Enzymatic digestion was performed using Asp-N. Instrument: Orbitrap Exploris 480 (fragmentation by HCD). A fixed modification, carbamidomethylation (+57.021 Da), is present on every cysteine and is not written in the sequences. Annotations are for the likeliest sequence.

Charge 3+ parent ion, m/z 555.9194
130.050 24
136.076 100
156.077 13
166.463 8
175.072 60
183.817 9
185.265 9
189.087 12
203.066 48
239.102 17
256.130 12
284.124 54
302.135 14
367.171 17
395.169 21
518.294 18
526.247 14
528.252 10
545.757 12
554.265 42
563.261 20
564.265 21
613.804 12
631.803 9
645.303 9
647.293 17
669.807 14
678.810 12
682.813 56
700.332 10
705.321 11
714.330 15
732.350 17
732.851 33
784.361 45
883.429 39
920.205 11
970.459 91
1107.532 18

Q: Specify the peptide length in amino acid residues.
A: It has 17 residues.

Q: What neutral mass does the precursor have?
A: It is 1664.736 Da, since (m/z − 1.00728) × 3 gives that value.

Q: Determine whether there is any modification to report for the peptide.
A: No, none to report.

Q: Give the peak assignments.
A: 239.102 is y2 +YG, 784.361 is y8, 883.429 is y9 +V, 970.459 is y10 +S, 1107.532 is y11 +H, 554.265 is y11^2+, 647.293 is y13^2+ +GE, 682.813 is y14^2+ +A, 732.350 is y15^2+ +V, 203.066 is b2 +DS, 302.135 is b3 +V, 678.810 is b14^2+, 714.330 is b15^2+ +A, 284.124 is b3-H2O, 669.807 is b14-H2O^2+, 705.321 is b15-H2O^2+, 175.072 is a2, 395.169 is AGEH internal, 136.076 is imm. Y

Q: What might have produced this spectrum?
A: DSVAGEHSVSGRSSAYG
Chance of being right: 99%
Next best: none in contention

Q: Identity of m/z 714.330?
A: m/z 714.330: b15^2+, the first 15 residues (DSVAGEHSVSGRSSA), charge 2+.

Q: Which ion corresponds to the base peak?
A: The annotation at m/z 136.076 is imm. Y, which stands for the immonium ion of tyrosine.